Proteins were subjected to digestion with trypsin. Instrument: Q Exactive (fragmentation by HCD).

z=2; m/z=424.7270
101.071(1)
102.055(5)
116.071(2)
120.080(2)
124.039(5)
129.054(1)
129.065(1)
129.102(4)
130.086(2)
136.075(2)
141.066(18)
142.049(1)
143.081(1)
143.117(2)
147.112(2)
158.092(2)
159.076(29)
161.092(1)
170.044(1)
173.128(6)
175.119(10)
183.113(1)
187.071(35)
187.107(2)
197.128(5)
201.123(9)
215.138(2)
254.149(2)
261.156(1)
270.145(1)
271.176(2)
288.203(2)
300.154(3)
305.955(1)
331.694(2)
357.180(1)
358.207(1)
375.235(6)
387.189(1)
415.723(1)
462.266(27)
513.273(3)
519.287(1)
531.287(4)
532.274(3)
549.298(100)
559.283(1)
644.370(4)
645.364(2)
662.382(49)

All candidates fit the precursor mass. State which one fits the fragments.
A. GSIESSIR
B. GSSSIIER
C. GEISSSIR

Answer C: GEISSSIR. Compare the matched b and y ions: 5 for A, 1 for B and 10 for C.

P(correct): 0.99
Peak annotations: imm E at 102.055; y1-NH3 at 158.092; a2 at 159.076; IS-CO internal at 173.128; y1 at 175.119; IS-H2O internal at 183.113; b2 at 187.071; IS internal at 201.123; y2-NH3 at 271.176; y2 at 288.203; b3 at 300.154; y6(2+) at 331.694; y3-NH3 at 358.207; y3 at 375.235; b4 at 387.189; p-H2O(2+) at 415.723; y4 at 462.266; y5-H2O at 531.287; y5-NH3 at 532.274; y5 at 549.298; y6-H2O at 644.370; y6 at 662.382